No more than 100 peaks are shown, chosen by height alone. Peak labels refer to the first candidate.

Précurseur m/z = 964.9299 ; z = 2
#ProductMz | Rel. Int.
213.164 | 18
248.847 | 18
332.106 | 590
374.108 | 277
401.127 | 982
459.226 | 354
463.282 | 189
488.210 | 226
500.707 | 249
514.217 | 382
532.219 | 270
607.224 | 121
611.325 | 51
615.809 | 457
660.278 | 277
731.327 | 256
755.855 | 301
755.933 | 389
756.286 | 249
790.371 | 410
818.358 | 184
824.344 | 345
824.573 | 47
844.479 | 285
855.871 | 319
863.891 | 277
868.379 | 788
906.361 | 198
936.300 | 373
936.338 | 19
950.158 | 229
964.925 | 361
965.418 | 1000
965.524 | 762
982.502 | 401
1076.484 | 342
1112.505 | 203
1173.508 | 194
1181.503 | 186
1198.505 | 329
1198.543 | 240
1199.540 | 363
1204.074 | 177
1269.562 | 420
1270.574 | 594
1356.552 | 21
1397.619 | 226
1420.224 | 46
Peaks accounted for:
b3+ 332.106
b4-H2O+ 401.127
b5-H2O+ 514.217
b5+ 532.219
b6+ 660.278
b7+ 731.327
y14++ 755.855
y15-H2O++ 790.371
b8+ 818.358
y16++ 863.891
y7+ 868.379
precursor++ 964.925
b12-NH3+ 1173.508
y11-NH3+ 1181.503
y11+ 1198.543
y12+ 1269.562
y12+ isotope 1270.574
y13+ 1397.619
Proposed sequence: DSESLQASSGVENSYNNK - good
PTMs: none
Elemental formula: C77H121N23O35
Theoretical neutral mass: 1927.8395 Da
Mass error: +3.0 ppm
Intensity explained: 46%
Bond coverage: 8 of 17
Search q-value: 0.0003
Protein: AP2 domain transcription factor, putative (PBANKA_0909600, A0A509APM3)
Protein positions: 1561-1578
Organism: Plasmodium berghei
Stretches of unproven order: D1-S2, S9-V11, E12-K18

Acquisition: Cleavage enzyme: trypsin.